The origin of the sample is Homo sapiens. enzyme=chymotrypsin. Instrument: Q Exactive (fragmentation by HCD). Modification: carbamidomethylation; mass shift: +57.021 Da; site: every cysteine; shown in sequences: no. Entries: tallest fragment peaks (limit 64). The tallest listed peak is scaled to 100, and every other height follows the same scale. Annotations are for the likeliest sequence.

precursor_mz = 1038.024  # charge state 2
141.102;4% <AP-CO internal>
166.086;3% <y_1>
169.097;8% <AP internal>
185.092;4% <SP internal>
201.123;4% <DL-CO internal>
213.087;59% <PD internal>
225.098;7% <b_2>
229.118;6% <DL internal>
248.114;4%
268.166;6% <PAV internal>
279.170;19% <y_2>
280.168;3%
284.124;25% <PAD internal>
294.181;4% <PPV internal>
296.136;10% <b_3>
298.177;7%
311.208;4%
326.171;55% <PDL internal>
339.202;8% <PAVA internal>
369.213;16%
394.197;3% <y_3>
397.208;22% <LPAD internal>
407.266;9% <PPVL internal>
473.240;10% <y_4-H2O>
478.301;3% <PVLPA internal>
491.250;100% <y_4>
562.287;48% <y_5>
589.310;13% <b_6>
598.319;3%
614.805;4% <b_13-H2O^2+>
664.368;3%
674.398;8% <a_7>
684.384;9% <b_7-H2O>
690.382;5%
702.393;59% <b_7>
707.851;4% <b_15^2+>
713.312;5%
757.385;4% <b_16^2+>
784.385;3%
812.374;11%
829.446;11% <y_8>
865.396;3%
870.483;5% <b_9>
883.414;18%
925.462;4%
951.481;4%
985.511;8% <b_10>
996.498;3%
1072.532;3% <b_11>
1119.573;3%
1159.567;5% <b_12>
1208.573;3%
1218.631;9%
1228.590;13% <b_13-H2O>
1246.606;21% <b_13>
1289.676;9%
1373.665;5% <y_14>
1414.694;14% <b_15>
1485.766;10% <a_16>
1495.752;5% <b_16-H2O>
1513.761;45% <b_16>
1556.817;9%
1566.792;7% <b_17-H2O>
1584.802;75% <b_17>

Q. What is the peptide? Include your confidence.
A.
  HSAPPVLPADSSSPAVAPDLF (prob. 0.99)

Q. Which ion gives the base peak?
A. It is y_4 at m/z 491.250: the last 4 residues (PDLF), charge 1+.

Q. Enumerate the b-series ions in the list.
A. b2, b3, b6, b7, b9, b10, b11, b12, b13, b15, b16 and b17.